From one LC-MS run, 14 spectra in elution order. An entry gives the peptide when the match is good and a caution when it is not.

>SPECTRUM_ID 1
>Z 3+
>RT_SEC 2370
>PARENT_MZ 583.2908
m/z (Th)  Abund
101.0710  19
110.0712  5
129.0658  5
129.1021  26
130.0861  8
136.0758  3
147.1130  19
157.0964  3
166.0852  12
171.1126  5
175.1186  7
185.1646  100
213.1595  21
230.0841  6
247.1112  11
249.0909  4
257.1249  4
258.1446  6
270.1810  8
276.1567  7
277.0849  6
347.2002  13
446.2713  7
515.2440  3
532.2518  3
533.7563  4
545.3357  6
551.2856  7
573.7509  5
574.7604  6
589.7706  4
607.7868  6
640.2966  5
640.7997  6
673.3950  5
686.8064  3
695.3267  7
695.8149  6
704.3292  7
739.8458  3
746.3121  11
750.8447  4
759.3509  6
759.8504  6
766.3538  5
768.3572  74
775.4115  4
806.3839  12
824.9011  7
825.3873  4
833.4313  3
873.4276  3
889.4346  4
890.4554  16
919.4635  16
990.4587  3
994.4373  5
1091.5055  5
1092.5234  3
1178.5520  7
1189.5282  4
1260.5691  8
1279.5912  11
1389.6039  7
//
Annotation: y1 147.11 | y2 276.16 | y6 695.33 | y8 990.46 | y9 1091.51 | y10 1178.55 | y10++ 589.77 | y11 1279.59 | y11++ 640.30 | y12++ 704.33 | y13++ 739.85 | y14++ 768.36 | y15++ 824.90 | b2 213.16 | b3 270.18 | y1-H2O 129.10 | y1-NH3 130.09 | y2-H2O 258.14 | y12-NH3++ 695.81 | y14-H2O++ 759.35 | y14-NH3++ 759.85 | a2 185.16 | internal-GA 129.07 | internal-IG 171.11 | internal-GAQ 257.12 | imm(Q) 101.07 | imm(H) 110.07 | imm(Y) 136.08 | y11++ 13C 640.80
Candidate sequences:
1) VIGAQTSTTH(cam)ANYAEK | 70%
2) another sequence or form | 30%

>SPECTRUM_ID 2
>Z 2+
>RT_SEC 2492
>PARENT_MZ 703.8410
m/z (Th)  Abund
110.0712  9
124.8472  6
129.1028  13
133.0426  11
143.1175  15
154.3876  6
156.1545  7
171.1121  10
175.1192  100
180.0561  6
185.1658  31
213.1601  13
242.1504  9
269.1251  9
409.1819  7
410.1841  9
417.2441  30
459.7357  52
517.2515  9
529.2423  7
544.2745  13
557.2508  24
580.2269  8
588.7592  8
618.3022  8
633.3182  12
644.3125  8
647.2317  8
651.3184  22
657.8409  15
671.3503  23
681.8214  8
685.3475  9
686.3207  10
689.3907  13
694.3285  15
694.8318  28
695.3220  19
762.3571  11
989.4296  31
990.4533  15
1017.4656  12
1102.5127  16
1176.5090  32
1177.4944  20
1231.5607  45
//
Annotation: y1 175.12 | y3 417.24 | y5 633.32 | y6 762.36 | y7++ 459.74 | y8++ 517.25 | b2 213.16 | b5 644.31 | b8 989.43 | b9 1102.51 | b10 1231.56 | y9-NH3 1176.51 | y9-NH3++ 588.76 | a2 185.17 | precursor-H2O++ 694.33 | precursor-NH3++ 694.83 | imm(C(cam)) 133.04
Candidate sequences:
1) LVC(cam)DRESEIER via the M+1 peak | 99%
Molecular formula: C56H96N18O22S

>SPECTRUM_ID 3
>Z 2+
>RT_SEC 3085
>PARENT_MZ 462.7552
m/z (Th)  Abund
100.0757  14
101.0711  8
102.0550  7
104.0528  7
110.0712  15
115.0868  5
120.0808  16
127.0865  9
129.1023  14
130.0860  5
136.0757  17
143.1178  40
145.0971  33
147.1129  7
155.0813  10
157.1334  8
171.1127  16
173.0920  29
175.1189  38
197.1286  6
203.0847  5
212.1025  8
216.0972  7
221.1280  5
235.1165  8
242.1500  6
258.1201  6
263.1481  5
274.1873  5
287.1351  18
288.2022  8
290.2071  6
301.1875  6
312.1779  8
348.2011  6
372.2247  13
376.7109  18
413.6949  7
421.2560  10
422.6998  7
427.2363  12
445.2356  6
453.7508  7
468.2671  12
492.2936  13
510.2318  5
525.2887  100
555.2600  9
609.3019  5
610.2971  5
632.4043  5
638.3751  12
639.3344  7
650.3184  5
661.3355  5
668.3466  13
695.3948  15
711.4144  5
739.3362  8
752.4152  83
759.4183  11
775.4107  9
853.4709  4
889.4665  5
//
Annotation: y1 175.12 | y2 312.18 | y4 468.27 | y5 525.29 | y5++ 263.15 | y6 638.38 | y7 695.39 | y7++ 348.20 | y8 752.42 | y8++ 376.71 | y9 853.47 | y9++ 427.24 | b2 173.09 | b4 287.14 | b2-H2O 155.08 | b3-H2O 212.10 | a2 145.10 | precursor-H2O++ 453.75 | internal-GI-CO 143.12 | internal-GI 171.11 | internal-TGG 216.10 | imm(H) 110.07
Candidate sequences:
1) ATGGIGGVHR | 99%
Molecular formula: C38H65N15O12

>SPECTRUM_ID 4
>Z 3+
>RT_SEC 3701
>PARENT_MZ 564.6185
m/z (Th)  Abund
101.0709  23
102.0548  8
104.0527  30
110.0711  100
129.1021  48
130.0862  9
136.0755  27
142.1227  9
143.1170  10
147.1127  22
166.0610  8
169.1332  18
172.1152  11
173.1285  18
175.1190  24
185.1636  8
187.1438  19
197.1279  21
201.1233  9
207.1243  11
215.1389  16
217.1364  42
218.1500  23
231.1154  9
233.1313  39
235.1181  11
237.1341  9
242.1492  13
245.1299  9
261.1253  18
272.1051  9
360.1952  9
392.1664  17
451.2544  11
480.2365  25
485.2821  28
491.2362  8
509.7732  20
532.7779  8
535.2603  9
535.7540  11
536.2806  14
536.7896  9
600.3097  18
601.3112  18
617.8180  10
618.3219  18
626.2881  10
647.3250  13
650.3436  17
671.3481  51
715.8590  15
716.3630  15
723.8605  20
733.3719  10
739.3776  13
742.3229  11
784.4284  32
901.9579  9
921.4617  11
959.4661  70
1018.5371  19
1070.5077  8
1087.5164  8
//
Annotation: y1 147.11 | y2 218.15 | y6 733.37 | y8 959.47 | y8++ 480.24 | y9 1087.52 | y11++ 650.34 | y12++ 723.86 | b2 245.13 | b3 392.17 | b4 491.24 | y1-H2O 129.10 | y1-NH3 130.09 | y2-NH3 201.12 | y9-NH3 1070.51 | y9-H2O++ 535.26 | y9-NH3++ 535.75 | a2 217.14 | internal-LM(ox)V 360.20 | internal-PEKEEE 742.32 | imm(Q) 101.07 | imm(E) 102.05 | imm(M) 104.05
Candidate sequences:
1) MLM(ox)VLQPEKEEEAK via the M+1 peak | 55%
2) M(ox)LMVLQPEKEEEAK via the M+1 peak | 40%
The peaks do not settle the modification site.

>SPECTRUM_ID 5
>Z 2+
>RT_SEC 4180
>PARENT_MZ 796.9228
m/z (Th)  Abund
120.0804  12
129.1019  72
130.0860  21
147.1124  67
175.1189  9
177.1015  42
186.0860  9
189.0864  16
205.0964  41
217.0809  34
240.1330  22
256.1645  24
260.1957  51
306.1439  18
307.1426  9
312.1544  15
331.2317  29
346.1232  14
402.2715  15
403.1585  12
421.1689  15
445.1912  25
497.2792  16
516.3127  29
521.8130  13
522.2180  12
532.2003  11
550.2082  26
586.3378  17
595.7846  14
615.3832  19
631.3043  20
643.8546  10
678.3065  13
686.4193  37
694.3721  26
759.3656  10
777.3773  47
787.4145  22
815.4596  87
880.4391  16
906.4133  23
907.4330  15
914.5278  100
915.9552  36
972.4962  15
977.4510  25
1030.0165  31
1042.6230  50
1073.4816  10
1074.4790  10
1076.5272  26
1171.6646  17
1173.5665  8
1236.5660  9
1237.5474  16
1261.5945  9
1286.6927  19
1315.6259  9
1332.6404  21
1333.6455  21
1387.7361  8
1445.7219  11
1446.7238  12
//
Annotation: y1 147.11 | y2 260.20 | y3 331.23 | y4 402.27 | y5 516.31 | y6 615.38 | y7 686.42 | y8 815.46 | y9 914.53 | y10 1042.62 | y10++ 521.81 | y11 1171.66 | y11++ 586.34 | y12 1286.69 | y12++ 643.85 | y13 1387.74 | y13++ 694.37 | b2 205.10 | b3 306.14 | b4 421.17 | b5 550.21 | b6 678.31 | b7 777.38 | b8 906.41 | b9 977.45 | b10 1076.53 | b11++ 595.78 | b12 1261.59 | b12++ 631.30 | b13 1332.64 | b14 1445.72 | y1-H2O 129.10 | y1-NH3 130.09 | b4-H2O 403.16 | b5-H2O 532.20 | b7-H2O 759.37 | b13-NH3 1315.63 | a2 177.10 | a5 522.22 | precursor-H2O++ 787.41 | internal-NA 186.09 | internal-TD-CO 189.09 | internal-TD 217.08 | internal-AAL 256.16 | internal-TDE 346.12 | imm(F) 120.08 | b13 13C 1333.65 | b14 13C 1446.72
Candidate sequences:
1) GFTDEKVEAVNAALK via the M+1 peak | 99%
Molecular formula: C70H114N18O24

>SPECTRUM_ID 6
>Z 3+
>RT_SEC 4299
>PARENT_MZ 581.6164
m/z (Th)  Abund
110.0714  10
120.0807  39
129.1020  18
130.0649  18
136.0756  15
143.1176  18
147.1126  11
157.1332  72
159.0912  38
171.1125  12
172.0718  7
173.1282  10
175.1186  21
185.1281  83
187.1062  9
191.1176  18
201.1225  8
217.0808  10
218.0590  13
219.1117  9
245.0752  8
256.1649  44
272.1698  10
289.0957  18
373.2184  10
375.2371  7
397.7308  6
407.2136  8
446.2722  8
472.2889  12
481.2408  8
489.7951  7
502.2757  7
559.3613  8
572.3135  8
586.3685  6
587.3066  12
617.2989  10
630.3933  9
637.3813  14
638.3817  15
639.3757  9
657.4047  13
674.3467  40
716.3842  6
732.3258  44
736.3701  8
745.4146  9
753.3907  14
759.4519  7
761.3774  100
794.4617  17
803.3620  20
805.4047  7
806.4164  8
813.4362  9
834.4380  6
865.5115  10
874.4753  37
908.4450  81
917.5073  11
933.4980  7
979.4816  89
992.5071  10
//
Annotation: y1 175.12 | y4 502.28 | y5 617.30 | y6 732.33 | y7 803.36 | b6 753.39 | b6-NH3 736.37 | imm(F) 120.08 | imm(Y) 136.08 | imm(W) 159.09
Candidate sequences:
1) KFTYVNWADDNNVR via the M+1 peak | 90%
Molecular formula: C78H112N22O24

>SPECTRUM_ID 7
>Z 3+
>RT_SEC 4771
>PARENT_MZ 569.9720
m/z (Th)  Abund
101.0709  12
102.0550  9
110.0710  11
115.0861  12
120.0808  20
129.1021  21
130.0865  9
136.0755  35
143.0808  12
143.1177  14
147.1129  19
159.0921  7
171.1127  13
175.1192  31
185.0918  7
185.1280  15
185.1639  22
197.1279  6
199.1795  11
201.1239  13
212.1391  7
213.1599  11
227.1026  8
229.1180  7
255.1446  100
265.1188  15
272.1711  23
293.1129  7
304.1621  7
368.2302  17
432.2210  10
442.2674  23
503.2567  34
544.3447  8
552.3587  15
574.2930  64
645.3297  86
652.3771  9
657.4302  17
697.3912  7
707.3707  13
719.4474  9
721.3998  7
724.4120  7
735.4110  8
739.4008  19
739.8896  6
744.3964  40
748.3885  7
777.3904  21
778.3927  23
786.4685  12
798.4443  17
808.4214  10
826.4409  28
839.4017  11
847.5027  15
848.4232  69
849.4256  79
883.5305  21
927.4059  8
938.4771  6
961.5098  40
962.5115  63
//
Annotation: y1 175.12 | y2 304.16 | y3 432.22 | y4 503.26 | y5 574.29 | y6 645.33 | y7 744.40 | b8 777.39 | b9 848.42 | b10 961.51 | y16-H2O++ 808.42 | imm(Q) 101.07 | imm(E) 102.06 | imm(H) 110.07 | b8 13C 778.39 | b9 13C 849.43 | b10 13C 962.51
Candidate sequences:
1) ASEHPLAAAIVAAAQER via the M+3 peak | 99%
Molecular formula: C73H121N23O24

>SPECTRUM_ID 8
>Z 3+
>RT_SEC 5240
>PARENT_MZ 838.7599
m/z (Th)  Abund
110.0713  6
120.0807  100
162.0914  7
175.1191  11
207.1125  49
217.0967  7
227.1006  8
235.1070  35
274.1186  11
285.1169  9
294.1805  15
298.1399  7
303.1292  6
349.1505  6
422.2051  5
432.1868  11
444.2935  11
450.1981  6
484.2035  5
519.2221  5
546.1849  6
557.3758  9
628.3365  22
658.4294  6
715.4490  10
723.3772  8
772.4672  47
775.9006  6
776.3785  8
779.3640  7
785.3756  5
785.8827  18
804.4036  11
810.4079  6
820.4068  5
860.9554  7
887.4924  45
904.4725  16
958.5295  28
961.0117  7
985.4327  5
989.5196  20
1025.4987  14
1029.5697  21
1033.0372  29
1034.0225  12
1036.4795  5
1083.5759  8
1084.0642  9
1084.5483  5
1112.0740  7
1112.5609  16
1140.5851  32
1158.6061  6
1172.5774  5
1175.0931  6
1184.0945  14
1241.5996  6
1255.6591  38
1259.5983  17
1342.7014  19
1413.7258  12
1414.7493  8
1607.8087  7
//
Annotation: y1 175.12 | y4 444.29 | y5 557.38 | y6 658.43 | y7 715.45 | y8 772.47 | y9 887.49 | y10 958.53 | y11 1029.57 | y12 1158.61 | y13 1255.66 | y13++ 628.34 | y14 1342.70 | y15 1413.73 | y16++ 775.90 | y17 1607.81 | y17++ 804.40 | y18++ 860.96 | y19++ 904.47 | y20++ 961.01 | y21++ 989.52 | y22++ 1033.04 | y23++ 1083.58 | y24++ 1112.07 | y25++ 1140.59 | y26++ 1184.09 | b2 235.11 | b4 349.15 | b5 450.20 | b13 1172.58 | b14 1259.60 | y26-H2O++ 1175.09 | b2-H2O 217.10 | b3-H2O 274.12 | b5-H2O 432.19 | b6-H2O 519.22 | b14-H2O 1241.60 | a2 207.11 | a5 422.21 | internal-PE 227.10 | internal-PEA 298.14 | internal-SGGT 303.13 | internal-PEAAN(deam) 484.20 | imm(H) 110.07 | imm(F) 120.08
Candidate sequences:
1) FSGGTSGLSIGHASPEAAN(deam)GGTIGLVR | 99%
Molecular formula: C107H172N32O38

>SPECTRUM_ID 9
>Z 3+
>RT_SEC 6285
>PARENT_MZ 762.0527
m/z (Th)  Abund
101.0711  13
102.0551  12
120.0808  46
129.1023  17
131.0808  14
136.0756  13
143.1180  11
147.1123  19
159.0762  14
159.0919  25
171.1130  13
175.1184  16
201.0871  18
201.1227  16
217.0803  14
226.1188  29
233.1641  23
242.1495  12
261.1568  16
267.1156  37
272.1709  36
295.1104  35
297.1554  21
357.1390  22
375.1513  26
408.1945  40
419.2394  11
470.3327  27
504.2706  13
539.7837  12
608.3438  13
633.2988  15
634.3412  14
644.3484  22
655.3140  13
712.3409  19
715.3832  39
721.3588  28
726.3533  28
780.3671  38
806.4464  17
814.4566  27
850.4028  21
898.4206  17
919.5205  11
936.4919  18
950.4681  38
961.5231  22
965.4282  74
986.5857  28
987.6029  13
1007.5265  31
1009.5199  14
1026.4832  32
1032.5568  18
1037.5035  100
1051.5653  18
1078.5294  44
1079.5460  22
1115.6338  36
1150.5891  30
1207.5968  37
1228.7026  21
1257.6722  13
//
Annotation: y1 175.12 | y6 644.35 | y7 715.38 | y8 814.46 | y9 961.52 | y10 1032.56 | y12 1257.67 | b6 712.34 | b7 898.42 | b8 1026.48 | b12-H2O++ 726.35 | a2 159.08 | internal-VAA 242.15 | internal-PQA 297.16 | imm(Q) 101.07 | imm(F) 120.08 | imm(W) 159.09
Candidate sequences:
1) ADHFQLWQPQAFVAAQAQAR via the M+1 peak | 90%
Molecular formula: C104H151N31O28

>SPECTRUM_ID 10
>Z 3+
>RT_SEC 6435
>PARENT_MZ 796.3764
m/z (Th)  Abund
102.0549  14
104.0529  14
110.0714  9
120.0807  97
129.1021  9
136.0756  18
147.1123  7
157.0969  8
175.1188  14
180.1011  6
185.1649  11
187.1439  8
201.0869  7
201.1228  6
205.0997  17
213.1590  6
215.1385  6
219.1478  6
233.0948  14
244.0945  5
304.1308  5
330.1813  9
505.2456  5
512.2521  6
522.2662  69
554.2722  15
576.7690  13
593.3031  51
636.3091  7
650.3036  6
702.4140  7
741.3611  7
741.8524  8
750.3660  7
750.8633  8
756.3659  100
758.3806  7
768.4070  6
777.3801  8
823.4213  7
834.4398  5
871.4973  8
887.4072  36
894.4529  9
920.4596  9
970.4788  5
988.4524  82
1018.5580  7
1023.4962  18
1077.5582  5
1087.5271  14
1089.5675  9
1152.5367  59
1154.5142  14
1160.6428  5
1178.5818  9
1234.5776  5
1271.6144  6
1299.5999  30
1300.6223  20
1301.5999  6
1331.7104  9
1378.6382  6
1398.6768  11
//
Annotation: y1 175.12 | y4 522.27 | y5 593.30 | y6 756.37 | y7 887.41 | y8 988.45 | y9 1087.53 | y10 1234.58 | b2 233.09 | b3 304.13 | b5 554.27 | b8 823.42 | b9 894.45 | b10 1023.50 | b10++ 512.25 | b11 1152.54 | b11++ 576.77 | b12 1299.60 | b12++ 650.30 | b13 1398.68 | b14++ 750.37 | y4-NH3 505.25 | b14-H2O++ 741.36 | a2 205.10 | a12 1271.61 | internal-AE 201.09 | internal-VT 201.12 | imm(E) 102.05 | imm(M) 104.05 | imm(H) 110.07 | imm(F) 120.08 | imm(Y) 136.08 | b14++ 13C 750.86
Candidate sequences:
1) TMALHPTAAEEFVTMYAPSYR via the M+1 peak | 99%
Molecular formula: C107H160N26O32S2; Taxon: Rhizobium johnstonii

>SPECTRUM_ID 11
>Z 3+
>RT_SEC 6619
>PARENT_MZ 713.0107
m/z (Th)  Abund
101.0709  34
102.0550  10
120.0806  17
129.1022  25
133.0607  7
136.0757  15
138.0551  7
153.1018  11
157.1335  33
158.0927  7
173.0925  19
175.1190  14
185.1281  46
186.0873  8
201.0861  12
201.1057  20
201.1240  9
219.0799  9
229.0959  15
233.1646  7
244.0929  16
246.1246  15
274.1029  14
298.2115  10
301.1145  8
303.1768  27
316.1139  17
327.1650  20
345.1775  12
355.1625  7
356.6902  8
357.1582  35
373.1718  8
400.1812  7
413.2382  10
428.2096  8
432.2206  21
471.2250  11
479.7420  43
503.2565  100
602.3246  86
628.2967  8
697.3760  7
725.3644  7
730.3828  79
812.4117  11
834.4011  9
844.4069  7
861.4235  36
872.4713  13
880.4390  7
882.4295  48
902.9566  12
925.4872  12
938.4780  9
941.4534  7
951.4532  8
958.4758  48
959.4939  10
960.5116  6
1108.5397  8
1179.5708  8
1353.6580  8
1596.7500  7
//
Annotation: y16++ 882.43 | b3 274.10 | b4 373.17 | y1-H2O 129.10 | y4-NH3++ 201.12 | y18-H2O++ 951.45 | b4-H2O 355.16 | a1 102.06 | a4 345.18 | imm(F) 120.08
Candidate sequences:
1) ESGVPPSFDEMKDALDLASK via the M+1 peak | 55%
2) another sequence or form | 45%

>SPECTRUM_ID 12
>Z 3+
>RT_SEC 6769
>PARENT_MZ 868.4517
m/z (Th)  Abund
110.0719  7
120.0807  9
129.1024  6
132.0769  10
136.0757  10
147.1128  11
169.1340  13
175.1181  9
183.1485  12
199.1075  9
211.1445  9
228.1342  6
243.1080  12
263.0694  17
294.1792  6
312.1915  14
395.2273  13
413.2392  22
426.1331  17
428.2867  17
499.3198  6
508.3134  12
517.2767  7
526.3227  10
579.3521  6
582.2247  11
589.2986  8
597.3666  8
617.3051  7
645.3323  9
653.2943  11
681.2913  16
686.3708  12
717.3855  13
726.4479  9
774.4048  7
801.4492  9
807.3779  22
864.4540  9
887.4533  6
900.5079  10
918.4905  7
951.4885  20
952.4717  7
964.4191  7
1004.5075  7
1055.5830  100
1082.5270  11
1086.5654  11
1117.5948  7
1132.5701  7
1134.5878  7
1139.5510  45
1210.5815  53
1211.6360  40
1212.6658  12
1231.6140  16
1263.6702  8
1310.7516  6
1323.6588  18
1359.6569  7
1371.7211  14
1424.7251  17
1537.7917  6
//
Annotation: y1 175.12 | y5 589.30 | y7 801.45 | y8 900.51 | y10 1086.57 | y13 1371.72 | y13++ 686.37 | b7 807.38 | b11 1231.61 | imm(Y) 136.08
Candidate sequences:
1) RYPVGSM(ox)PVIDPSTGEVLVDELGR via the M+1 peak | 80%
2) another sequence or form | 20%

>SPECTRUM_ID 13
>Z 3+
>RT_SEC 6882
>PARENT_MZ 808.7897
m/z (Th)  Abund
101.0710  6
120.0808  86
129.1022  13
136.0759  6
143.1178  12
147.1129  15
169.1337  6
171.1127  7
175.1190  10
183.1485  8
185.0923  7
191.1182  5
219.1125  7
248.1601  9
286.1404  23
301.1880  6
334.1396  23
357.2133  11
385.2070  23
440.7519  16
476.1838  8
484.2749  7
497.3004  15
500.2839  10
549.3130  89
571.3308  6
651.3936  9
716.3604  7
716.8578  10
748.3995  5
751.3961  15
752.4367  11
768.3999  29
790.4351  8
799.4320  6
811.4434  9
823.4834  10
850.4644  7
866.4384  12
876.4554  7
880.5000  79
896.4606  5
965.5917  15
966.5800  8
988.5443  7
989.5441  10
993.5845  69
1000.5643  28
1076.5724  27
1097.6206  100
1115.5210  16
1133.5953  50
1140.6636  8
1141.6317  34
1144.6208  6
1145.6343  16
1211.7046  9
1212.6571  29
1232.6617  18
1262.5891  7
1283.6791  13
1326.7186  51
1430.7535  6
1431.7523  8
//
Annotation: y1 147.11 | y2 248.16 | y7 790.44 | y9 1000.56 | y10 1097.62 | y10++ 549.31 | y11 1212.66 | y12 1283.68 | y13 1430.75 | b6 651.39 | b7 752.44 | b8 823.48 | b9 880.50 | b9++ 440.75 | b10 993.58 | b10++ 497.30 | b11 1140.66 | b12 1211.70 | b13 1326.72 | y1-H2O 129.10 | y21-H2O++ 1076.57 | a10 965.59 | internal-GI-CO 143.12 | internal-GI 171.11 | internal-FA-CO 191.12 | internal-FA 219.11 | internal-FAD 334.14 | internal-LATA 357.21 | imm(F) 120.08 | y13 13C 1431.75
Candidate sequences:
1) RPVNLATAGIFADPPLNTLDVTK via the M+1 peak | 90%
Molecular formula: C109H179N29O33

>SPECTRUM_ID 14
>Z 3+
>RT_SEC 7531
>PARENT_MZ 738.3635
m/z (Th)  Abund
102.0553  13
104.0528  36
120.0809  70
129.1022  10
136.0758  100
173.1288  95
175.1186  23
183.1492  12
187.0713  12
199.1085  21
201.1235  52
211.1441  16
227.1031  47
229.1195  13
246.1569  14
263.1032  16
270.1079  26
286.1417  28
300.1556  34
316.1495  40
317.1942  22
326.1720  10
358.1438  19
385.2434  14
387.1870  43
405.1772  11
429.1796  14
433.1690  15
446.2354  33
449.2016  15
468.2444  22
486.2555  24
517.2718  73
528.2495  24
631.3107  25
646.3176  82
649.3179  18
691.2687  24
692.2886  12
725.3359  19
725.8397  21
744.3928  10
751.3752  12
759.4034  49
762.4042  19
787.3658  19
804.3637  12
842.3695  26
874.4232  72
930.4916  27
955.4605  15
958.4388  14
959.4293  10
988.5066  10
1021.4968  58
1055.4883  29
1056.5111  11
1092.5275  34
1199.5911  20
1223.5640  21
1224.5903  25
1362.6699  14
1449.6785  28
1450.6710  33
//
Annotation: y1 175.12 | y2 246.16 | y3 317.19 | y4 446.24 | y5 517.27 | y6 646.32 | y7 759.40 | y8 874.42 | y9 1021.50 | y10 1092.53 | y11 1223.56 | y13 1449.68 | y13++ 725.34 | b2 201.12 | b3 316.15 | b4 387.19 | b5 486.26 | b6 649.32 | b7 762.40 | b9 988.51 | b5-H2O 468.24 | b6-H2O 631.31 | b7-H2O 744.39 | a2 173.13 | internal-LP-CO 183.15 | internal-DA 187.07 | internal-PE-CO 199.11 | internal-LP 211.14 | internal-PE 227.10 | internal-ID 229.12 | internal-FD 263.10 | internal-DAV 286.14 | internal-IDA 300.16 | internal-PEM 358.14 | internal-PEMA 429.18 | internal-DAVY 449.20 | imm(E) 102.06 | imm(M) 104.05 | imm(F) 120.08 | imm(Y) 136.08 | y13++ 13C 725.84 | y13 13C 1450.67
Candidate sequences:
1) SIDAVYLPEMAFDLEAEAAR via the M+2 peak | 99%
Molecular formula: C98H151N23O33S; Taxon: Rhizobium johnstonii

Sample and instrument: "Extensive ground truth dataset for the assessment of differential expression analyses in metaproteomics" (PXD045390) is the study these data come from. FASP (pure cultures, matrix 1) or S-Trap (matrices 2, 3) lysis and tryptic digestion, C18 desalting; peptides mixed at defined ratios; 1 µg on 75 cm C18 nanoLC, 140 min gradient, Orbitrap Exploris 480 DDA top15. The peptides result from digestion with trypsin. The instrument in this experiment was Orbitrap Exploris 480; ions were fragmented by HCD.